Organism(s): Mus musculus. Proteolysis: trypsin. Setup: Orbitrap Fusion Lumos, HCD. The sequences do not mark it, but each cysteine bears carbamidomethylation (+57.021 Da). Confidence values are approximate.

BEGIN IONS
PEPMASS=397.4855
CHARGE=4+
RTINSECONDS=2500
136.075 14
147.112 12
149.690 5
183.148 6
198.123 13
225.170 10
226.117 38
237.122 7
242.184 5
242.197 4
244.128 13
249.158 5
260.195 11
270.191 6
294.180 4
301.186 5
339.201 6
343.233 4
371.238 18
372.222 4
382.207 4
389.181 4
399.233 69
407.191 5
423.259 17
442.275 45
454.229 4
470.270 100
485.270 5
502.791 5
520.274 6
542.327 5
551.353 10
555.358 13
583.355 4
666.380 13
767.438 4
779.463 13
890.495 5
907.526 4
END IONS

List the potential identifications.
RIEAIPQIDKYLK, 99%

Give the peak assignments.
136.08 [Imm-Y], 147.11 [y1], 198.12 [int. PQ-CO], 226.12 [int. PQ], 242.18 [y2-H2O], 242.20 [a2], 244.13 [int. DK], 260.20 [y2], 270.19 [b2], 339.20 [int. IPQ], 371.24 [a3], 382.21 [b3-NH3], 399.23 [b3], 407.19 [int. DKY], 423.26 [y3], 442.28 [a4], 454.23 [int. PQID], 470.27 [b4], 485.27 [int. QIDK], 502.79 [y8^2], 520.27 [int. IDKY], 551.35 [y4], 555.36 [a5], 583.36 [b5], 666.38 [y5], 779.46 [y6], 890.50 [y7-NH3], 907.53 [y7]

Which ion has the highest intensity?
The signal at m/z 470.270 is annotated b4: the first 4 residues (RIEA), charge 1+.

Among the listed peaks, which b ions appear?
b2, b3, b4 and b5.

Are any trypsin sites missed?
2; cleavage was missed after R1 and K10.

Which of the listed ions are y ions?
y1, y2, y3, y4, y5, y6, y7 and y8.